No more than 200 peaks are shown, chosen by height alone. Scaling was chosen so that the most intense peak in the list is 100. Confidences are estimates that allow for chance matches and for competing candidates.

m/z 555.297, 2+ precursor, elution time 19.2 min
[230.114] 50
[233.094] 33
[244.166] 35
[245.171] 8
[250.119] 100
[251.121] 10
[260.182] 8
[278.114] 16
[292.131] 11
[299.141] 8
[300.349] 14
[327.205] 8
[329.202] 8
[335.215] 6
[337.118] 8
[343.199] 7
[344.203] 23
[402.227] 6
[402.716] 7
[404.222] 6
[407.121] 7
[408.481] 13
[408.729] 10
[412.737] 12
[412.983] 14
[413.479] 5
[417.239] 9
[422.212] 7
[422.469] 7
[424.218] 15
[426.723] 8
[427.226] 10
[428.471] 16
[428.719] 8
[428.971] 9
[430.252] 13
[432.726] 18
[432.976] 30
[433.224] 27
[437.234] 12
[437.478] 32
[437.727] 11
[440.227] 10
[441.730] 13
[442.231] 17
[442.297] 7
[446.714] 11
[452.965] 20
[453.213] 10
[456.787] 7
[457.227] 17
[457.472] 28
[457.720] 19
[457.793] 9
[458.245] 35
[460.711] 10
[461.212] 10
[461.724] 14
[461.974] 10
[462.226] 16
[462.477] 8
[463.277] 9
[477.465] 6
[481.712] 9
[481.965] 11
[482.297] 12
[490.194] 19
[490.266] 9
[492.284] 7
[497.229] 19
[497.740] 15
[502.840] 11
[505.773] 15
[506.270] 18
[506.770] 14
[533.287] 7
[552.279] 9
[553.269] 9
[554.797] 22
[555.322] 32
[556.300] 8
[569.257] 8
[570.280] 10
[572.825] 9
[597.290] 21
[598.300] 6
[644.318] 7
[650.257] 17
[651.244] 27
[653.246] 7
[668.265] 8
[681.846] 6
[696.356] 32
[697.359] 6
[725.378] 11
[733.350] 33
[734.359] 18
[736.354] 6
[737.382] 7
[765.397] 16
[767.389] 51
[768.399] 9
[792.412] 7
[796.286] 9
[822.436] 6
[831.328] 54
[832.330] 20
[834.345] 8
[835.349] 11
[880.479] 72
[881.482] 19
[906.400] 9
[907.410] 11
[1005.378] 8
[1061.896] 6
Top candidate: TQLAVC[Carbamidomethyl]QQR[Label:13C(6)] (confidence 0.55) / something else (confidence 0.45)
Measured neutral mass: 1108.579 Da
Fragment ions: 230.11 b2; 343.20 b3; 597.29 y4; 696.36 y5; 697.36 y5+i; 767.39 y6; 768.40 y6+i; 880.48 y7; 881.48 y7+i

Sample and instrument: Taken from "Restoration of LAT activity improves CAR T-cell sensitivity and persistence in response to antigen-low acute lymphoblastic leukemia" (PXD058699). This sample is of Homo sapiens origin. Conditions of this sample: strain: Jurkat (CD22BBz CAR clone) co-incubated with NALM6; material: cells; time: 15 min co-incubation; extract: phosphopeptides (TiO2 and Fe-NTA enrichment); fraction: high pH fraction 6. Cleavage enzyme: trypsin. Instrument = Q Exactive HF-X; fragmentation = HCD.